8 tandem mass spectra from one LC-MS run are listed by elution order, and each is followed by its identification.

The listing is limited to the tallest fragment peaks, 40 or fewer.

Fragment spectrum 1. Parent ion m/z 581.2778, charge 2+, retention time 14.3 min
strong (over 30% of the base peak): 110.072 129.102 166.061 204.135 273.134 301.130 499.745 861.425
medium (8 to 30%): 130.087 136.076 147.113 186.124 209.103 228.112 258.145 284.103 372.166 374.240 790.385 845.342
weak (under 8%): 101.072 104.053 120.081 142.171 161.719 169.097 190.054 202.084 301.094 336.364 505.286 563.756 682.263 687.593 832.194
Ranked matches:
#1 YHAGNNMGIGK | near certain, 99%
Mods: none; Chemical formula: C49H76N16O15S; Precursor mass error: +1.2 ppm; Bond coverage: 7 of 10; Observed mass: 1160.541 Da; Order not fixed by the main ion series: G4-M7
Identified fragments: 301.130 [b2], 861.425 [y9], 110.072 [Imm-H], 129.102 [y1-H2O], 499.745 [y10++], 204.135 [y2], 273.134 [a2], 136.076 [Imm-Y], 147.113 [y1], 790.385 [y8], 374.240 [y4], 845.342 [b8], 186.124 [y2-H2O], 372.166 [b3], 130.087 [y1-NH3], 209.103 [int(HA)], 104.053 [Imm-M]

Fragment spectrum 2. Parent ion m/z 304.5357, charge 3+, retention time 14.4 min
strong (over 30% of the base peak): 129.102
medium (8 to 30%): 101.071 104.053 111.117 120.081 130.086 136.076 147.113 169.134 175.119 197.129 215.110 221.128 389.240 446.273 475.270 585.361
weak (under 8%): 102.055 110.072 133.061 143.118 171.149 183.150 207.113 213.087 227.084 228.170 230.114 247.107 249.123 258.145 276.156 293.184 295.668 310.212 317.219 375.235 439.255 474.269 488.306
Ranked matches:
#1 VVKPVLEK | near certain, 99%
Mods: none; Chemical formula: C43H78N10O11; Precursor mass error: +0.1 ppm; Bond coverage: 5 of 7; Observed mass: 910.585 Da; Order not fixed by the main ion series: V1-K3
Identified fragments: 129.102 [y1-H2O], 585.361 [y5], 147.113 [y1], 389.240 [y3], 130.086 [y1-NH3], 171.149 [a2], 258.145 [y2-H2O], 310.212 [b3-NH3], 276.156 [y2], 439.255 [int(PVLE)], 293.184 [y5++], 102.055 [Imm-E], 488.306 [y4]

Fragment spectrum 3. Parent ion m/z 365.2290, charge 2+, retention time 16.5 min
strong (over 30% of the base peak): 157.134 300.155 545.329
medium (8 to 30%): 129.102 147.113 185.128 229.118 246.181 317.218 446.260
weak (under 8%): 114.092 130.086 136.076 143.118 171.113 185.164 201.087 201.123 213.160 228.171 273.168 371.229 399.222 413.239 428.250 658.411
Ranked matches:
#1 AIVEAVK | near certain, 99%
Mods: none; Chemical formula: C33H60N8O10; Precursor mass error: +0.3 ppm; Bond coverage: 6 of 6; Observed mass: 728.443 Da; Order not fixed by the main ion series: none
Identified fragments: 157.134 [a2], 545.329 [y5], 300.155 [int(VEA)], 229.118 [int(VE)], 147.113 [y1], 185.128 [b2], 317.218 [y3], 246.181 [y2], 446.260 [y4], 129.102 [y1-H2O], 130.086 [y1-NH3], 201.123 [int(VE-CO)], 201.087 [int(EA)], 185.164 [int(IV-CO)], 399.222 [int(VEAV)], 143.118 [int(AV-CO)], 428.250 [y4-H2O], 658.411 [y6], 213.160 [int(IV)], 171.113 [int(AV)], 413.239 [b4], 273.168 [y5++], 228.171 [y2-H2O]

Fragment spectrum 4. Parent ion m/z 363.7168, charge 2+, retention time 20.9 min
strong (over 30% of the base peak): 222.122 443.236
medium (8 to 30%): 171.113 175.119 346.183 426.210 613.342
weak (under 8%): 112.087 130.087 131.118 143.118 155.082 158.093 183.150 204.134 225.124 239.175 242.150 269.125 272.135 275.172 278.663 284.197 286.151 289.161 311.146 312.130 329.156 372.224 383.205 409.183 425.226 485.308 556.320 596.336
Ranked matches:
#1 LGLPGNR | near certain, 99%
Mods: none; Chemical formula: C31H55N11O9; Precursor mass error: +0.9 ppm; Bond coverage: 6 of 6; Observed mass: 725.419 Da; Order not fixed by the main ion series: none
Identified fragments: 443.236 [y4], 222.122 [y4++], 613.342 [y6], 171.113 [b2], 346.183 [y3], 426.210 [y4-NH3], 175.119 [y1], 143.118 [a2], 556.320 [y5], 269.125 [int(PGN)], 272.135 [y2-NH3], 329.156 [y3-NH3], 155.082 [int(PG)], 112.087 [Imm-R-NH3], 158.093 [y1-NH3], 278.663 [y5++], 425.226 [y4-H2O], 284.197 [b3], 289.161 [y2]

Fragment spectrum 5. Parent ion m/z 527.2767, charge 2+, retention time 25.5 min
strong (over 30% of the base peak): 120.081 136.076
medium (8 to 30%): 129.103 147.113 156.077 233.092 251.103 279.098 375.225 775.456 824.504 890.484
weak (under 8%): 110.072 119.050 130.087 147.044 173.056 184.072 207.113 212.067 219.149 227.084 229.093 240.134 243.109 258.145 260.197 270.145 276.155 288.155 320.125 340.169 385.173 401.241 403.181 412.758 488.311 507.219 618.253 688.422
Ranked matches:
#1 YDSSIIVEK | near certain, 99%
Mods: none; Chemical formula: C47H76N10O17; Precursor mass error: -0.1 ppm; Bond coverage: 7 of 8; Observed mass: 1052.539 Da; Order not fixed by the main ion series: S4-I5
Identified fragments: 136.076 [Imm-Y], 251.103 [a2], 775.456 [y7], 147.113 [y1], 279.098 [b2], 890.484 [y8], 375.225 [y3], 129.103 [y1-H2O], 488.311 [y4], 276.155 [y2], 401.241 [int(SSII)], 270.145 [int(SSI-H2O)], 130.087 [y1-NH3], 258.145 [y2-H2O], 288.155 [int(SSI)], 403.181 [int(DSSI)], 688.422 [y6]

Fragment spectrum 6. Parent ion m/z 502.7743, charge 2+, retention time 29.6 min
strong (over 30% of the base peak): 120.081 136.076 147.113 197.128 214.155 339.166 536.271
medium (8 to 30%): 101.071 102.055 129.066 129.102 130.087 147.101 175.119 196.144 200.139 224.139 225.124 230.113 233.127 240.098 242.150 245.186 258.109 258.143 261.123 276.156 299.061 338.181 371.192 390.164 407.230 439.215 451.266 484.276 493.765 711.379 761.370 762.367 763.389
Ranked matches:
#1 QLNIPYEK | near certain, 99%
Mods: none; Chemical formula: C46H73N11O14; Precursor mass error: +0.2 ppm; Bond coverage: 5 of 7; Observed mass: 1003.534 Da; Order not fixed by the main ion series: Q1-L2, N3-I4
Identified fragments: 536.271 [y4], 339.166 [b3-NH3], 136.076 [Imm-Y], 214.155 [a2], 147.113 [y1], 276.156 [y2], 493.765 [precursor-H2O++], 129.102 [y1-H2O], 258.143 [y2-H2O], 451.266 [b4-H2O], 130.087 [y1-NH3], 390.164 [int(PYE)], 261.123 [int(PY)], 338.181 [b3-H2O], 225.124 [b2-NH3], 102.055 [Imm-E], 439.215 [y3], 233.127 [int(PY-CO)], 101.071 [a1], 224.139 [b2-H2O], 242.150 [b2], 711.379 [b6-H2O]

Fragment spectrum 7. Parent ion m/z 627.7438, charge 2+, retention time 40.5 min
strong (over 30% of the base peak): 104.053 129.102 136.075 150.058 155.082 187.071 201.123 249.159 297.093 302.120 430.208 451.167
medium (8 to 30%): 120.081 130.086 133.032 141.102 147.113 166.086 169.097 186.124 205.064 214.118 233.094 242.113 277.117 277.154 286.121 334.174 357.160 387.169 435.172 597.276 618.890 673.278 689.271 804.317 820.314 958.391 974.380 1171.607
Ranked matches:
#1 APMGAGGMMPGM[Oxidation]M | very likely, 95%
Mods: oxidation on M12; Chemical formula: C49H83N13O15S5; Precursor mass error: -0.4 ppm; Bond coverage: 6 of 12; Observed mass: 1253.473 Da; Order not fixed by the main ion series: A1-P2, M3-G4, A5-M8, P10-G11
Identified fragments: 104.053 [Imm-M], 150.058 [y1], 451.167 [y4], 297.093 [y2], 804.317 [b9], 673.278 [b8], 141.102 [a2], 286.121 [int(PMG)], 958.391 [b11], 357.160 [b4], 169.097 [b2], 387.169 [y4-CH4SO], 233.094 [y2-CH4SO]

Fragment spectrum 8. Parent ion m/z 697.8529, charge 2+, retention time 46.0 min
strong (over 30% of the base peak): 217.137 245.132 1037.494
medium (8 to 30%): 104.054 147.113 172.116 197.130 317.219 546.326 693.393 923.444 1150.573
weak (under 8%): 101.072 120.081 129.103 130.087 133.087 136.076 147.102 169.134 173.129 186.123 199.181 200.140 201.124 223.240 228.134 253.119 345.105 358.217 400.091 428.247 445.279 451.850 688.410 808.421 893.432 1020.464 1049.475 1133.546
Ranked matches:
#1 MLLNDDFTQGLK | near certain, 99%
Mods: none; Chemical formula: C61H99N15O20S; Precursor mass error: +0.1 ppm; Bond coverage: 9 of 11; Observed mass: 1393.691 Da; Order not fixed by the main ion series: M1-L2, G10-L11
Identified fragments: 217.137 [a2], 245.132 [b2], 1037.494 [y9], 1150.573 [y10], 104.054 [Imm-M], 923.444 [y8], 317.219 [y3], 546.326 [y5], 147.113 [y1], 693.393 [y6], 129.103 [y1-H2O], 808.421 [y7], 1020.464 [y9-NH3], 228.134 [int(LN)], 445.279 [y4], 120.081 [Imm-F], 101.072 [Imm-Q], 1133.546 [y10-NH3], 358.217 [b3], 428.247 [y4-NH3], 130.087 [y1-NH3], 200.140 [int(LN-CO)], 345.105 [int(NDD)]

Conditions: Digestion was done with trypsin. Instrument: Q Exactive HF, HCD.